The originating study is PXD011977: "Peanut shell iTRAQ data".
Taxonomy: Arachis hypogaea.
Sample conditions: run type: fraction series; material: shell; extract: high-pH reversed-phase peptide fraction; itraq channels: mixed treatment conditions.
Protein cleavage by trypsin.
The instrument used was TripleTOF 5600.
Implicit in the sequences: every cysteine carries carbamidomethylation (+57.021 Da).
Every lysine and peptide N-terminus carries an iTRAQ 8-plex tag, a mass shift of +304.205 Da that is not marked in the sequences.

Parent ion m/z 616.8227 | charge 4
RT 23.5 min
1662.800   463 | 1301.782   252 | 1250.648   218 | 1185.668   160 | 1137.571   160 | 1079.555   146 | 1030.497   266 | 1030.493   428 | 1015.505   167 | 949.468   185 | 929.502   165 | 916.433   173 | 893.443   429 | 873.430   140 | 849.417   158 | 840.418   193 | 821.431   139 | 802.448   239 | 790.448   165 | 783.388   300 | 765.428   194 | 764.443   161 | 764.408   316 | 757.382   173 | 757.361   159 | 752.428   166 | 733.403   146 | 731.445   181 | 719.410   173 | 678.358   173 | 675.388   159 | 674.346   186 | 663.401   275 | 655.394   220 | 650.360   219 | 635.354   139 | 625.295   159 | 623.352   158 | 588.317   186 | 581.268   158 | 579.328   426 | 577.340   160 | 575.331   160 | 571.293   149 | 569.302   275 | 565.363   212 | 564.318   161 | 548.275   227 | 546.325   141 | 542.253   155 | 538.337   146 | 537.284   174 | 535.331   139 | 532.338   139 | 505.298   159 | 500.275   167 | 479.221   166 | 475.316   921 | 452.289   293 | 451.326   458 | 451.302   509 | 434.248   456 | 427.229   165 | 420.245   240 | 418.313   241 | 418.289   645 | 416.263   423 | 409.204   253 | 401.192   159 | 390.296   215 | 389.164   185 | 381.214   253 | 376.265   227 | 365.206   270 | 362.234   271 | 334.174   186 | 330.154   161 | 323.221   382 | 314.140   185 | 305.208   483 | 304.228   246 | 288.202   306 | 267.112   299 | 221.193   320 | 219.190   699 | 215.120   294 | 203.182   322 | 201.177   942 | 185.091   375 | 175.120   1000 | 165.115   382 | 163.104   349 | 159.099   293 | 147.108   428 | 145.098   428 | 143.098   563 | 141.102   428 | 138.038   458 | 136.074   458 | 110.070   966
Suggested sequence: IGPTEPSELAIHENAYGLAR, carrying a sodium ion in place of a proton (+21.982 Da) at an undetermined site
Certainty: strong
Other contenders: none in contention
Annotation:
- imm(H), 110.070
- imm(Y), 136.074
- y1, 175.120
- internal YGL, 334.174
- a1, 390.296
- y4, 416.263
- b1, 418.289
- b2, 475.316
- y5, 579.328
- y6, 650.360
- y7, 764.408
- y14(2+), 783.388
- b5, 802.448
- y8, 893.443
- y9, 1030.497
- b8, 1137.571
- b9, 1250.648
- y15, 1662.800